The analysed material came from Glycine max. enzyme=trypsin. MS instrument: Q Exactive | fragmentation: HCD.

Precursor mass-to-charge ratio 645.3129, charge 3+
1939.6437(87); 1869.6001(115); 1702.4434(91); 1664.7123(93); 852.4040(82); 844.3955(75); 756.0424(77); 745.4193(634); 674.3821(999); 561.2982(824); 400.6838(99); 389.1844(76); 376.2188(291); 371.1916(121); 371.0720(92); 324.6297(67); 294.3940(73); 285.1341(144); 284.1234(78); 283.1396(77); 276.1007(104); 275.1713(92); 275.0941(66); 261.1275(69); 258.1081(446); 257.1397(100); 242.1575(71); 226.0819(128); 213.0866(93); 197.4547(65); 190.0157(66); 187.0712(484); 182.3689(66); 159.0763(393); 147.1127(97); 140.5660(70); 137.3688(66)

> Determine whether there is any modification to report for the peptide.
Yes. What should be reported: oxidation on M5.

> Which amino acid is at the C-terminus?
Lysine, written K.

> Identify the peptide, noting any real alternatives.
DAALM(+15.99)QATENQALGQTQK
Conf.: 99%

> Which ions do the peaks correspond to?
[(147.11, "y1"), (159.08, "a2"), (187.07, "b2"), (258.11, "b3"), (261.13, "internal LM(+15.99)"), (275.17, "y2"), (276.10, "internal M(+15.99)Q"), (371.19, "b4"), (376.22, "y3"), (389.18, "internal LM(+15.99)Q"), (561.30, "y5"), (674.38, "y6"), (745.42, "y7")]

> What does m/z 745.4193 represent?
The ion y7 gives the peak at m/z 745.4193; it corresponds to the last 7 residues (ALGQTQK), charge 1+.

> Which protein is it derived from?
SMP domain-containing protein (LOC100809281, I1L849), residues 37 to 54.

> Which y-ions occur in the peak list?
y1, y2, y3, y5, y6 and y7.

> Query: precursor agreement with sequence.
By calculation the m/z is 645.3143, which means an error of -2.2 ppm.